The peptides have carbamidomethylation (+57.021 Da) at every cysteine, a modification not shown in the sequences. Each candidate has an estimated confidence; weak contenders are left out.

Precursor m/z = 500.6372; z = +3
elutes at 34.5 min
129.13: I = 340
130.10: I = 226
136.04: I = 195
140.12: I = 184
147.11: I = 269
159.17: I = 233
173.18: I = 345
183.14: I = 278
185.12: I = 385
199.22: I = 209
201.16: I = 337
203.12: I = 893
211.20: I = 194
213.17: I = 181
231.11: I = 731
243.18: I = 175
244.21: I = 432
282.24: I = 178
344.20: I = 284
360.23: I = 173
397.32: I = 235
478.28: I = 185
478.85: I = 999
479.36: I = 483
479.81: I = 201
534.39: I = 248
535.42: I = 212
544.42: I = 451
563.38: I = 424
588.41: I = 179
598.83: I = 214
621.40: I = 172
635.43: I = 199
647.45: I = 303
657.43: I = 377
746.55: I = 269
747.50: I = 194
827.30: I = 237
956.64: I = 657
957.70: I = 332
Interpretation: TELSLPLVIHHLK (near certain)
Modified residues: none
Elemental formula: C70H118N18O18
Calculated monoisotopic mass: 1498.8871 Da
Precursor error: +1.7 ppm
Explained intensity: 53%
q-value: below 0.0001
Taxon: Nitrosopumilus maritimus
Order taken from the database: T1-E2, S4-L5, P6-L7, H11-L12
Fragment ions:
129.13: y1-H2O+
147.11: y1+
199.22: y3++
203.12: a2+
213.17: b2-H2O+
231.11: b2+
243.18: y2-NH3+
344.20: b3+
397.32: y3+
478.85: y8++
534.39: y4+
544.42: b5+
635.43: y11++
647.45: y5+
746.55: y6+
956.64: y8+
957.70: y8+ isotope

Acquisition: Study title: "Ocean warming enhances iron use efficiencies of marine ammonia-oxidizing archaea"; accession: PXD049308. The origin of the sample is Nitrosopumilus maritimus SCM1. Recorded for this sample: strain: SCM1; material: whole cells; medium: trace metal clean medium with 1 mM ammonia. The protein sample was treated with trypsin for digestion. Instrument | Orbitrap Fusion. Fragments were measured at unit resolution, so match them within 0.5 m/z.